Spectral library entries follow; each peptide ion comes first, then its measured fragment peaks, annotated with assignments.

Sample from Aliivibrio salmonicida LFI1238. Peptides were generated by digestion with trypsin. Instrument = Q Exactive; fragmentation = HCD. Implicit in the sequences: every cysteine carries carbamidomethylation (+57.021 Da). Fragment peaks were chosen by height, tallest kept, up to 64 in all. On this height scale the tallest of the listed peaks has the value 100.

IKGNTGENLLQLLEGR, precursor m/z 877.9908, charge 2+
m/z 129.102 (I=100.0);
m/z 133.043 (I=3.8);
m/z 136.076 (I=4.0);
m/z 143.118 (I=6.6);
m/z 158.092 (I=4.6) y1-17;
m/z 167.081 (I=3.7);
m/z 171.113 (I=4.5);
m/z 175.119 (I=15.5) y1;
m/z 185.128 (I=7.9);
m/z 187.144 (I=4.2);
m/z 197.165 (I=3.8);
m/z 214.118 (I=7.3);
m/z 225.159 (I=3.7) b2-17;
m/z 226.118 (I=3.7);
m/z 228.134 (I=4.5) int. NL;
m/z 232.140 (I=33.8) y2;
m/z 240.134 (I=4.2);
m/z 242.150 (I=4.1);
m/z 242.186 (I=13.1) b2;
m/z 254.150 (I=3.8);
m/z 268.165 (I=3.9);
m/z 280.165 (I=4.1);
m/z 283.140 (I=3.8);
m/z 299.171 (I=5.4);
m/z 328.161 (I=4.4);
m/z 332.193 (I=3.7);
m/z 337.186 (I=4.1);
m/z 339.202 (I=7.8);
m/z 354.213 (I=8.4);
m/z 357.212 (I=3.9);
m/z 361.183 (I=17.3) y3;
m/z 402.217 (I=3.6);
m/z 413.250 (I=3.7) b4;
m/z 430.212 (I=3.6);
m/z 430.240 (I=44.7);
m/z 474.267 (I=18.7) y4;
m/z 543.325 (I=8.2);
m/z 587.351 (I=18.7) y5;
m/z 680.383 (I=11.6);
m/z 698.382 (I=3.7) y6-17;
m/z 715.409 (I=20.2) y6;
m/z 809.426 (I=8.4);
m/z 812.938 (I=6.5) y15-17(2+);
m/z 821.449 (I=25.2) y15(2+);
m/z 828.493 (I=23.6) y7;
m/z 868.990 (I=3.8) prec-18(2+);
m/z 869.483 (I=10.4) prec-17(2+);
m/z 922.510 (I=13.3);
m/z 927.491 (I=3.7) b9;
m/z 941.577 (I=10.4) y8;
m/z 1055.621 (I=18.3) y9;
m/z 1078.600 (I=13.3);
m/z 1100.595 (I=3.6);
m/z 1184.668 (I=6.2) y10;
m/z 1193.630 (I=9.3);
m/z 1215.625 (I=4.2);
m/z 1241.685 (I=26.0) y11;
m/z 1286.657 (I=6.6);
m/z 1324.660 (I=8.4);
m/z 1342.733 (I=14.7) y12;
m/z 1456.778 (I=6.4) y13;
m/z 1457.776 (I=6.8) y13 iso1;
m/z 1496.775 (I=6.8) y14-17;
m/z 1513.797 (I=44.5) y14
Confidence: 99%